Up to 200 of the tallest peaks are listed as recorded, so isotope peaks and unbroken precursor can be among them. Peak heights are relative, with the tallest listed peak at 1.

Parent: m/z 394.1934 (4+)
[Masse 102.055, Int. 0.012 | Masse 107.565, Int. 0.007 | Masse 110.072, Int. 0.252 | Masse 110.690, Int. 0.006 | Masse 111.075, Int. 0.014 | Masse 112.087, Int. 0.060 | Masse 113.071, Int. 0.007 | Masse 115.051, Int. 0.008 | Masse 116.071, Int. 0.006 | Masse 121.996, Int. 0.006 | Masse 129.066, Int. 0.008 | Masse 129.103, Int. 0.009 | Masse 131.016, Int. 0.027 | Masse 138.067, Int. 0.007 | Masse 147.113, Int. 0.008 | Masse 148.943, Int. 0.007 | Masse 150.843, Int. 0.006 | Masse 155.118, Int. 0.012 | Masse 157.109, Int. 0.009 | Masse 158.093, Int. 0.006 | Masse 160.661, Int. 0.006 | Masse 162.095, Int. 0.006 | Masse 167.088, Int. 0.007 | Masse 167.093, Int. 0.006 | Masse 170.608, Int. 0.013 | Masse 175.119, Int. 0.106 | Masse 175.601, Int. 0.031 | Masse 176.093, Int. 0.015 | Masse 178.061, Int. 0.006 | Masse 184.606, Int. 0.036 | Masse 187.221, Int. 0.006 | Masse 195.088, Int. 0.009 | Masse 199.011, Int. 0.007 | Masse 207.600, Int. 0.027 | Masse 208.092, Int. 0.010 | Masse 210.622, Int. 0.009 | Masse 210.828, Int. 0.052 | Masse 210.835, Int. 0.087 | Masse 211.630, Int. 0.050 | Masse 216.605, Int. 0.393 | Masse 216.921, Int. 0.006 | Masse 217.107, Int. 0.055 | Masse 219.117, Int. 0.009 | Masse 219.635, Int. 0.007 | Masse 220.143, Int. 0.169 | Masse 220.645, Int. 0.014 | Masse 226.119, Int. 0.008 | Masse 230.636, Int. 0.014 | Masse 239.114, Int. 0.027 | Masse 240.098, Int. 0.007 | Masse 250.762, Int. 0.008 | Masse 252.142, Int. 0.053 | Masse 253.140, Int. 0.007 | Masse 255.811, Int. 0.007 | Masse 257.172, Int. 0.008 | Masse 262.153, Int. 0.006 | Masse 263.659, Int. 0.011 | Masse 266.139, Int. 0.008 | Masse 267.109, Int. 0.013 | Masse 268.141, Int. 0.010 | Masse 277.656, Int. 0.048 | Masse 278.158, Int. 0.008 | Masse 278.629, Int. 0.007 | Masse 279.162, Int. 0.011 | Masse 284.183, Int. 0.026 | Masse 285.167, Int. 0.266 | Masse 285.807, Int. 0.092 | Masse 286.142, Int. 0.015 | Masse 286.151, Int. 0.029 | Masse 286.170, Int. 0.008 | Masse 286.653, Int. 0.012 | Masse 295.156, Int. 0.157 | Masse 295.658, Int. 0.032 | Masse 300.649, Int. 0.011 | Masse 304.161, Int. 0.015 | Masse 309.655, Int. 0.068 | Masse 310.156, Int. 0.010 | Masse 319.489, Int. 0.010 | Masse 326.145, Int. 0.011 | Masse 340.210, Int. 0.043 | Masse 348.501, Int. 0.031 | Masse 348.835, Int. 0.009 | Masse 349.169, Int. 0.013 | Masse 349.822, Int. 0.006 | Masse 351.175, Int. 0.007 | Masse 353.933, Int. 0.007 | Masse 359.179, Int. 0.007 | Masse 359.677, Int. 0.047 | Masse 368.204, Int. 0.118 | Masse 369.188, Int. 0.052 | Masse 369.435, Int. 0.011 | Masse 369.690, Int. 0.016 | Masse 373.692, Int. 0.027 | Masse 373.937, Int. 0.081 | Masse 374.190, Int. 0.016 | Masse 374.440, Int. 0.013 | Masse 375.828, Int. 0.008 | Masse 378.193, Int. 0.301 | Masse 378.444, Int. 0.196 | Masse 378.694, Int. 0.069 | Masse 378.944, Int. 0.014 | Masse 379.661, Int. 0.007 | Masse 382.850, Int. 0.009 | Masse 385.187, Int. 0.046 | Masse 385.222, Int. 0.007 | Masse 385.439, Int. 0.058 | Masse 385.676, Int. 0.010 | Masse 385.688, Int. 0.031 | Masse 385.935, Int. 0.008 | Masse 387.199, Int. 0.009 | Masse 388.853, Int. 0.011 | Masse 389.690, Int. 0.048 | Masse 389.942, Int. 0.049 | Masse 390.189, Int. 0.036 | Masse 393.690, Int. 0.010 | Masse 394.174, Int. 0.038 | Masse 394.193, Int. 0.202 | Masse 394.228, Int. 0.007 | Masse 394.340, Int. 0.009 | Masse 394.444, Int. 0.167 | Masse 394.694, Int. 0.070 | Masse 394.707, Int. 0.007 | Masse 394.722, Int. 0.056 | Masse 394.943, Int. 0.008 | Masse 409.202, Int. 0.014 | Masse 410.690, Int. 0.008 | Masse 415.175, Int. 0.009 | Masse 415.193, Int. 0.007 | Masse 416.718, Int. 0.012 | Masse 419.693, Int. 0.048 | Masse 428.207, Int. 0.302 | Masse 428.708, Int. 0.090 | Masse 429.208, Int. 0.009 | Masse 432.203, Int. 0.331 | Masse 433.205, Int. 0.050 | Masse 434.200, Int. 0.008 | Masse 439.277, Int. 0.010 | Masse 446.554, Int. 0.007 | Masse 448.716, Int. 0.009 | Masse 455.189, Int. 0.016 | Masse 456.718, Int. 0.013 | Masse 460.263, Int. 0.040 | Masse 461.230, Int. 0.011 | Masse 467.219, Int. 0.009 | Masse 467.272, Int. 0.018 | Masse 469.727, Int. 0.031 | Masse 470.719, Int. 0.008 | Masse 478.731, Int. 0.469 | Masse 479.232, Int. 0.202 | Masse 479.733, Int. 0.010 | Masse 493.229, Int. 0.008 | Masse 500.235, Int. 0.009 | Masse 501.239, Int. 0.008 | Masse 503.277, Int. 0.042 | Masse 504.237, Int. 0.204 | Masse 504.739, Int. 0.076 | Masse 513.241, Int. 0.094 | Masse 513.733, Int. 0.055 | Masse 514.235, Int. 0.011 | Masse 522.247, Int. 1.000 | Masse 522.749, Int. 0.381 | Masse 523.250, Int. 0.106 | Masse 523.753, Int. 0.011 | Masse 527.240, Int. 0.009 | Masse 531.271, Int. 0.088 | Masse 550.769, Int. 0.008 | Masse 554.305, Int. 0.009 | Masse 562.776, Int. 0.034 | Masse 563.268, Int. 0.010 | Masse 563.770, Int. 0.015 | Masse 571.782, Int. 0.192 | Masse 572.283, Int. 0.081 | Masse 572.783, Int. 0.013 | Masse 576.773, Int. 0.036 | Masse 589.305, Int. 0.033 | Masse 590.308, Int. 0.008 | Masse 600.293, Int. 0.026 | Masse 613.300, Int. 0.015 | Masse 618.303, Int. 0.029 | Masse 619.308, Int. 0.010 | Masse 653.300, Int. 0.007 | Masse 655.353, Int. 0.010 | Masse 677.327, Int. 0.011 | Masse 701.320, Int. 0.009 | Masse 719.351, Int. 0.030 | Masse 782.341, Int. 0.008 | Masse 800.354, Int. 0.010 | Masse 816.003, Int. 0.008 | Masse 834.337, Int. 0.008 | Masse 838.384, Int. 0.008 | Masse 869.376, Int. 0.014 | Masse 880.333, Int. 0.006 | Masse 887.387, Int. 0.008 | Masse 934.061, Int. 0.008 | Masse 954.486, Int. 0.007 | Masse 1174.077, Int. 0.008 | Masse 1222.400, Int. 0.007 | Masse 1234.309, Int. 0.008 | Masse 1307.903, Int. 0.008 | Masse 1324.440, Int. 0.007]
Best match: RQM[Oxidation]VSTHEERER
Estimated confidence: 0.99
Alternative assignments: nothing close
Modifications: oxidation on M3
Formula: C61H104N24O23S
Mass error: +1.1 ppm
Matched intensity: 77%
Protein: CWF19-like protein 2 (CWF19L2, Q2TBE0)
Position in protein: 576-587
Measured neutral mass: 1572.744 Da
Peak assignments: E immonium = 102.055, H immonium = 110.072, H immonium iso1 = 111.075, R-NH3 immonium = 112.087, y1-H2O = 157.109, y1-NH3 = 158.093, y1 = 175.119, b3-H2O(2+) = 207.600, b3-NH3(2+) = 208.092, b3(2+) = 216.605, b3(2+) iso1 = 217.107, y3(2+) = 230.636, int TH = 239.114, a2 = 257.172, b4(2+) = 266.139, int HE = 267.109, b2-NH3 = 268.141, b2 = 285.167, y6(3+) = 285.807, y6(3+) iso1 = 286.142, y2-H2O = 286.151, y4(2+) = 295.156, y4(2+) iso1 = 295.658, b5-H2O(2+) = 300.649, y2 = 304.161, b5(2+) = 309.655, b5(2+) iso1 = 310.156, y7(3+) = 319.489, int STH = 326.145, y8(3+) = 348.501, y8(3+) iso1 = 348.835, b6-H2O(2+) = 351.175, y5(2+) = 359.677, b3-CH4SO = 368.204, precursor-CH4SO(4+) = 378.193, precursor-CH4SO(4+) iso1 = 378.444, precursor-CH4SO(4+) iso2 = 378.694, precursor-CH4SO(4+) iso3 = 378.944, precursor-H2O(4+) = 389.690, precursor-H2O(4+) iso1 = 389.942, precursor-H2O(4+) iso2 = 390.189, precursor(4+) = 394.193, precursor(4+) iso1 = 394.444, precursor(4+) iso2 = 394.694, precursor(4+) iso3 = 394.943, b3-NH3 = 415.175, int EER = 415.193, y6-NH3(2+) = 419.693, y6(2+) = 428.207, y6(2+) iso1 = 428.708, y6(2+) iso2 = 429.208, b3 = 432.203, b3 iso1 = 433.205, int STHE = 455.189, y3 = 460.263, b11(3+) = 467.219, b4-CH4SO = 467.272, y7-H2O(2+) = 469.727, y7(2+) = 478.731, y7(2+) iso1 = 479.232, y7(2+) iso2 = 479.733, b8(2+) = 493.229, a4 = 503.277, y8-H2O(2+) = 513.241, y8-NH3(2+) = 513.733, y8-NH3(2+) iso1 = 514.235, y8(2+) = 522.247, y8(2+) iso1 = 522.749, y8(2+) iso2 = 523.250, y8(2+) iso3 = 523.753, b4 = 531.271, b5-CH4SO = 554.305, y9-H2O(2+) = 562.776, y9-NH3(2+) = 563.268, y9(2+) = 571.782, y9(2+) iso1 = 572.283, y9(2+) iso2 = 572.783, y4 = 589.305, a5 = 590.308, b5-H2O = 600.293, b5 = 618.303, b5 iso1 = 619.308, b6-CH4SO = 655.353, y5-NH3 = 701.320, b6 = 719.351

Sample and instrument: The sample under study is from Homo sapiens. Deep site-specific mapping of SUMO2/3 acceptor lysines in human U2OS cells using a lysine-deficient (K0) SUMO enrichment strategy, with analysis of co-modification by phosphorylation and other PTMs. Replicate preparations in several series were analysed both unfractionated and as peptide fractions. Experimental condition: strain: U2OS; material: cells; method: Q Exactive HF; fraction: F1. Digestion protease: trypsin. The experiment used HCD for fragmentation.